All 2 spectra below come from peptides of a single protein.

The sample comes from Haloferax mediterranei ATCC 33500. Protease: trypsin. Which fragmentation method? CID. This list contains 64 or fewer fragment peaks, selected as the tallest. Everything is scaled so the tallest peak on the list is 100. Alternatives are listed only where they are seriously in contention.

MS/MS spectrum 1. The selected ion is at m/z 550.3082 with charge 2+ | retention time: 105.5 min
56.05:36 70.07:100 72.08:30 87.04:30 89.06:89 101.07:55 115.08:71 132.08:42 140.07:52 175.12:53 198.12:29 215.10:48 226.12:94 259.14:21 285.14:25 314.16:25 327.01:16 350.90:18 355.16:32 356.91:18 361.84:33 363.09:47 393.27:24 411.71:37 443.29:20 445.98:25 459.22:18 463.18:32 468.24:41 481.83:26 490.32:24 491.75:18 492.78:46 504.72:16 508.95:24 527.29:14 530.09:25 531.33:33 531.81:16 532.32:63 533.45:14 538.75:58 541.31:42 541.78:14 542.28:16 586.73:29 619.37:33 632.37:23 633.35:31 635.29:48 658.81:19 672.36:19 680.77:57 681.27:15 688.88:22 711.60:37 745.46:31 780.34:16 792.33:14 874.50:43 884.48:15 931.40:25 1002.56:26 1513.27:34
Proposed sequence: PQELTSLVGR (99%)
Peak assignments: imm. P 70.07, imm. V 72.08, imm. Q 101.07, y1 175.12, a2 198.12, b2 226.12, b3 355.16, b4 468.24, y9-H2O 2+ 492.78, y5 531.33, prec-H2O 2+ 541.31, y6 632.37, y7 745.46, y8 874.50, y9 1002.56

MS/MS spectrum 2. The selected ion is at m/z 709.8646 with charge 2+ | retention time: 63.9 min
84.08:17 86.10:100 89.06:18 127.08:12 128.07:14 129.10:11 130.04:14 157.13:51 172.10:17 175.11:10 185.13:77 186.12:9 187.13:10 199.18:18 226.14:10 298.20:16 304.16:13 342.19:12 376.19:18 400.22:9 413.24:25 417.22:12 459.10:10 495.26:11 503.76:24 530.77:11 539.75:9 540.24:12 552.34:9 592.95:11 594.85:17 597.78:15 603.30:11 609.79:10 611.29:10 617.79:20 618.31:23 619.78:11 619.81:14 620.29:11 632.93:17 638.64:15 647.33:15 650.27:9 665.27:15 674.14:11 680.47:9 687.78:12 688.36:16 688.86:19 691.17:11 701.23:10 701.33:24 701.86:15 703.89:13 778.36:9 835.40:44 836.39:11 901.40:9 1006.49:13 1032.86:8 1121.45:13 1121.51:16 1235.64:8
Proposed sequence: AIIDK[Carbamyl]GMETLER (90%)
Peak assignments: imm. L/I 86.10, a2 157.13, b2 185.13, y2 304.16, y3-NH3 400.22, b4 413.24, y8 2+ 503.76, y10 2+ 617.79, y5 647.33, prec-NH3 2+ 701.33, y6 778.36, y7 835.40, y8 1006.49, y9 1121.51

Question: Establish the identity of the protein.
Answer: Phosphoesterase (hflC, I3R2N0).

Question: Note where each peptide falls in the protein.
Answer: AIIDKGMETLER (255-266), PQELTSLVGR (278-287).

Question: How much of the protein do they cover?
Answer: The covered part amounts to 22 of 426 residues (5%).